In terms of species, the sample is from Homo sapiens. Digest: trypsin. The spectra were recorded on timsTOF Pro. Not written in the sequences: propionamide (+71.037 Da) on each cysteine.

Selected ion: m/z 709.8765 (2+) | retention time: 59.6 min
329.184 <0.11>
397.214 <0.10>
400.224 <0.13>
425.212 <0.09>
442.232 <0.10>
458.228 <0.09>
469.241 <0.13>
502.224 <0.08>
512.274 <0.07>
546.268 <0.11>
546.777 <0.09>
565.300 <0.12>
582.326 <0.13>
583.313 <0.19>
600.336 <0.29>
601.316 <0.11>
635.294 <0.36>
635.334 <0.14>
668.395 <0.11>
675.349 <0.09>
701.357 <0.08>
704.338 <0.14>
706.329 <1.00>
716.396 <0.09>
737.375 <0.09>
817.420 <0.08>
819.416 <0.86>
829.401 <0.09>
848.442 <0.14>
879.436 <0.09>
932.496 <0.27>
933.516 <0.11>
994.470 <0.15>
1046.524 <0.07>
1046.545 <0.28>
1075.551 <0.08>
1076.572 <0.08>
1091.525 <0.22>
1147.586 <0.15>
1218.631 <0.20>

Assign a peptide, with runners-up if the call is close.
SLATNLLAQNMSR - confident

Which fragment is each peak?
706.329 y6, 819.416 y7, 635.294 y5, 600.336 b6, 1046.545 y9, 932.496 y8, 1218.631 y11, 583.313 b6-NH3, 1147.586 y10, 582.326 b6-H2O, 469.241 b5-H2O, 565.300 y10-H2O^2+, 329.184 internal TNL, 701.357 precursor-NH3^2+

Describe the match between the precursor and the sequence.
A theoretical m/z of 709.8747 puts the error at +2.6 ppm.

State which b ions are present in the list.
b6.

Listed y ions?
y5, y6, y7, y8, y9, y10 and y11.